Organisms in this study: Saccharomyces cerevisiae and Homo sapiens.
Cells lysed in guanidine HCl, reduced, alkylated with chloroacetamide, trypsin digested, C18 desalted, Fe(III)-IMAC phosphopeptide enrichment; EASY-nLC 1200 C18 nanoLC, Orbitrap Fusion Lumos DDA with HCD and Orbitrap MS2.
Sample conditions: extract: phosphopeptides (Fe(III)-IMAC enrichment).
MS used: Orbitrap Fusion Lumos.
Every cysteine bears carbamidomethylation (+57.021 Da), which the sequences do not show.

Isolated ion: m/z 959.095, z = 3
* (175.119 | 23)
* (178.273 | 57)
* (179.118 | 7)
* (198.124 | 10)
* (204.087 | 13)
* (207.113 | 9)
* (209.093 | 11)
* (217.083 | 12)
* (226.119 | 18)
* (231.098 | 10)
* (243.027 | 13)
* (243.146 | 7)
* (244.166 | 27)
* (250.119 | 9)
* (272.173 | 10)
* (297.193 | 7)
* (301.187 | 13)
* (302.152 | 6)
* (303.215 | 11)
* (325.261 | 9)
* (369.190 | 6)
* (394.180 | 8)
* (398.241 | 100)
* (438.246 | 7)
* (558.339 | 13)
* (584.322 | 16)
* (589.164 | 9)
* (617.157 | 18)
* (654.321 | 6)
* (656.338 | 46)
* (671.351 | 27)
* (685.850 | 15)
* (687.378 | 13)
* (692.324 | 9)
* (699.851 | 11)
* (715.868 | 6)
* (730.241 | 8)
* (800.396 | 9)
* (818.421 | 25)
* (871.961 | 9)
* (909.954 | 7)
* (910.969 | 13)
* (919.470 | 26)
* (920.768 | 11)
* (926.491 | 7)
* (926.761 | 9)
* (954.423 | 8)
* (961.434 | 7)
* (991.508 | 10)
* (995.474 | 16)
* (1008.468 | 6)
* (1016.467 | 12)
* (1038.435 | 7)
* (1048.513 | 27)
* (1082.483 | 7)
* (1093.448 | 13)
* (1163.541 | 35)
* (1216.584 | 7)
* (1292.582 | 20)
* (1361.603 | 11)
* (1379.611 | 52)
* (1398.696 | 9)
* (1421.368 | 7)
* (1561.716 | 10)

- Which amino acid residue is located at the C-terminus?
  K, lysine.

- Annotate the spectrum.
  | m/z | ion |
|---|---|
| 217.083 | internal SE |
| 226.119 | b2-17 |
| 231.098 | internal ET |
| 243.146 | b2 |
| 244.166 | y2 |
| 301.187 | y3 |
| 398.241 | y4 |
| 584.322 | y5 |
| 654.321 | b6-18 |
| 671.351 | y6 |
| 699.851 | b13-98^2 |
| 800.396 | b7 |
| 818.421 | y7 |
| 919.470 | y8 |
| 1016.467 | b9 |
| 1048.513 | y9 |
| 1163.541 | y10 |
| 1216.584 | b11 |
| 1292.582 | y11 |
| 1361.603 | y12-18 |
| 1379.611 | y12 |
| 1398.696 | b13-98 |
| 1561.716 | y14-98 |

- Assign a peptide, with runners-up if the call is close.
  1) NKDGKEQSETVS[+79.9663]LSEDETFSWPGPK 0.85
2) NKDGKEQSET[+79.9663]VSLSEDETFSWPGPK 0.10
Too few site-determining ions to place the modification firmly.

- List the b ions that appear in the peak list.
  b2, b7, b9 and b11.

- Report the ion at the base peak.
  m/z 398.241 is labelled y4, which refers to the last 4 residues (PGPK), charge 1+.

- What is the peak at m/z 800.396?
  The annotation at m/z 800.396 is b7, which stands for the first 7 residues (NKDGKEQ), charge 1+.

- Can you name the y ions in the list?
  y2, y3, y4, y5, y6, y7, y8, y9, y10, y11 and y12.